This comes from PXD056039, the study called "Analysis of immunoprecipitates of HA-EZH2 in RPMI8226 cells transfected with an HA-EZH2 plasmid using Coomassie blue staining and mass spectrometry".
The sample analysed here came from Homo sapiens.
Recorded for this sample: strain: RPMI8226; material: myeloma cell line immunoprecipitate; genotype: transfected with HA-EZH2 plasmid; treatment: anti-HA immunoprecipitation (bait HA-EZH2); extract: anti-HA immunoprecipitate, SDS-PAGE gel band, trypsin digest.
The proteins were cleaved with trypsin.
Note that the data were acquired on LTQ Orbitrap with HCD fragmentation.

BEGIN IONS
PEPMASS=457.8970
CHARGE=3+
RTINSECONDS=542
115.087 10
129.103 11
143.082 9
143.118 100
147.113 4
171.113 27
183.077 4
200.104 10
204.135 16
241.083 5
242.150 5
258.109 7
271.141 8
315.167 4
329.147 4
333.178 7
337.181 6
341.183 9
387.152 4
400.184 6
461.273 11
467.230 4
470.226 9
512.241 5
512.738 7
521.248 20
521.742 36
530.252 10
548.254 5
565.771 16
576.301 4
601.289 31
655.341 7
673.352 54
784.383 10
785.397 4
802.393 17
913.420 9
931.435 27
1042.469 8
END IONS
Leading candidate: AVAAQEEPDKEGK
Confidence: 99%
Elemental formula: C57H94N16O23
Cleavages seen: 11 of 12
Protein's organism: Homo sapiens
Observed mass: 1370.669 Da
Explained peaks:
- AA-CO internal, 115.087
- y1-H2O, 129.103
- AA internal, 143.082
- a2, 143.118
- y1, 147.113
- b2, 171.113
- AQ internal, 200.104
- y2, 204.135
- b3, 242.150
- QE internal, 258.109
- AAQ internal, 271.141
- y3-H2O, 315.167
- AQE internal, 329.147
- y3, 333.178
- y6^2, 337.181
- PDK internal, 341.183
- QEE internal, 387.152
- AAQE internal, 400.184
- y4, 461.273
- EPDK internal, 470.226
- y9-H2O^2, 521.248
- y9-NH3^2, 521.742
- y9^2, 530.252
- y10^2, 565.771
- y5, 576.301
- y11^2, 601.289
- y6-H2O, 655.341
- y6, 673.352
- y7-H2O, 784.383
- y7, 802.393
- y8-H2O, 913.420
- y8, 931.435
- y9-NH3, 1042.469